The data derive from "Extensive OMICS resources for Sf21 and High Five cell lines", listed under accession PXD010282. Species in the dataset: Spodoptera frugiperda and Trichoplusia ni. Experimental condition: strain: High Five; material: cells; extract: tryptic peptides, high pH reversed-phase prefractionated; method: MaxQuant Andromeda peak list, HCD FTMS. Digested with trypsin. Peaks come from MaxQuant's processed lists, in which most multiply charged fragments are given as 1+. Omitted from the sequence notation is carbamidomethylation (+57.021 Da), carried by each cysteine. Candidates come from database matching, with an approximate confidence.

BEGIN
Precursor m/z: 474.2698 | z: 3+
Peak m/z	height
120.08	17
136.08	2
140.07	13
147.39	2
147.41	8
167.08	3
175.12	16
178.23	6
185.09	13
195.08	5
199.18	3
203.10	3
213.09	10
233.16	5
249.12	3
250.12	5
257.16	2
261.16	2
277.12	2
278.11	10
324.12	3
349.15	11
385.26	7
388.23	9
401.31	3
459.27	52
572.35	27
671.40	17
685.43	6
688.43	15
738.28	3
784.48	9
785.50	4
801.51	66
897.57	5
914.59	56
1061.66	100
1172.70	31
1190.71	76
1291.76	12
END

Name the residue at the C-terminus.
R, that is, arginine.

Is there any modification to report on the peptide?
No.

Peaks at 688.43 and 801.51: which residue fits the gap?
The difference is 113.08, which corresponds to leucine or isoleucine (L/I), residue mass 113.08.

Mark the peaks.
{"y8": 1061.66, "y9": 1190.71, "y6": 801.51, "y7": 914.59, "y9-H2O": 1172.70, "y5-NH3": 671.40, "imm. F": 120.08, "y1": 175.12, "y5": 688.43, "y10": 1291.76, "b2-H2O": 213.09, "y6-NH3": 784.48, "y3": 385.26, "y7-NH3": 897.57, "internal-FI-CO": 233.16, "internal-EF-CO": 249.12, "a2": 203.10, "internal-FI": 261.16, "internal-EF": 277.12}

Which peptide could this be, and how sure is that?
ETEFILFRPIR, almost certain

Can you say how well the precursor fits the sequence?
The m/z calculates to 474.2698, so the error is +0.1 ppm.